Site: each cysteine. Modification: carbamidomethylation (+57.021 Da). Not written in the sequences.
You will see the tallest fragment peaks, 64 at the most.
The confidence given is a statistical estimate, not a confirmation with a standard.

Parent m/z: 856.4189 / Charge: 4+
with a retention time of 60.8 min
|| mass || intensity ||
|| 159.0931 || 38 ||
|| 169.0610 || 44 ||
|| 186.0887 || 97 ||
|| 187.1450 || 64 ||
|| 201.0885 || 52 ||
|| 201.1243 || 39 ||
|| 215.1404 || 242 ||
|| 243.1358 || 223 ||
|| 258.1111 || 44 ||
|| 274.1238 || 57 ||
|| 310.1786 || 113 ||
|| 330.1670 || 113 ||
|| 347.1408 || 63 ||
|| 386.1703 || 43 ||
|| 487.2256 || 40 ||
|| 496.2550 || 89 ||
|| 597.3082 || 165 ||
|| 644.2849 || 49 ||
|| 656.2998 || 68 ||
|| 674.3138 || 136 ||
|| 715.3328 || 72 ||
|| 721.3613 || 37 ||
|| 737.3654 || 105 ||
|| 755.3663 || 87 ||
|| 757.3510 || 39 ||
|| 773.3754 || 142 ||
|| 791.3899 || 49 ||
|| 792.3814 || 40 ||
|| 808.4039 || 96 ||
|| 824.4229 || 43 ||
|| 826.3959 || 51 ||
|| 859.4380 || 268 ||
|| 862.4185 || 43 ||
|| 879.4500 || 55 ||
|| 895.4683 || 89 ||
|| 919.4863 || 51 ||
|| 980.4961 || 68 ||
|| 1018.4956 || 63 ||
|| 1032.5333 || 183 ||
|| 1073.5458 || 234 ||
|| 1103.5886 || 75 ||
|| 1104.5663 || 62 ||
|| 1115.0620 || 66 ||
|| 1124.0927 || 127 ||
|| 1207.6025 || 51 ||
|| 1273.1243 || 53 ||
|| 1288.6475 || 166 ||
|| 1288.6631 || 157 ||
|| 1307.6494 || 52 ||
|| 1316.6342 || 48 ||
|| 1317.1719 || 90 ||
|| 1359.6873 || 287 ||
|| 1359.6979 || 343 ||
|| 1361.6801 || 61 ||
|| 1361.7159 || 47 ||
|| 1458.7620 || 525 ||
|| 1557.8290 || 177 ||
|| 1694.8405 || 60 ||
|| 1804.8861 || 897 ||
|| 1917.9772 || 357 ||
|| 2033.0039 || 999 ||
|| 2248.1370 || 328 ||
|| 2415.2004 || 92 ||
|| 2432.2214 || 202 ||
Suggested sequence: IESSSSTVAEGQTLDLSCVVAGQAHAQVTWYK
Estimated probability: 99%
Precursor error: +0.1 ppm | Protein's organism: Homo sapiens
Labelled peaks:
159.09  imm(W)
186.09  internal-GQ
201.09  internal-AE
201.12  internal-TV
215.14  a2
243.14  b2
258.11  internal-AEG
310.18  y2
330.17  b3
347.14  internal-SCV
386.17  internal-AEGQ
496.26  y3
597.31  y4
674.31  b7-H2O
721.36  y13-NH3^2+
773.38  b8-H2O
791.39  b8
824.42  y6
859.44  y15^2+
862.42  b9
895.47  y7
1032.53  y8
1073.55  y19^2+
1103.59  y9
1115.06  y20-H2O^2+
1207.60  y22-H2O^2+
1288.65  y11
1307.65  y24-H2O^2+
1316.63  y24^2+
1359.69  y12
1458.76  y13
1557.83  y14
1804.89  y16
1917.98  y17
2033.00  y18
2415.20  y22-NH3
2432.22  y22

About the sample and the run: organism=Homo sapiens. Conditions of this sample: material: laser-microdissected glomeruli (FFPE kidney biopsy); clinical group: C3 glomerulonephritis. The peptides come from proteins digested with trypsin.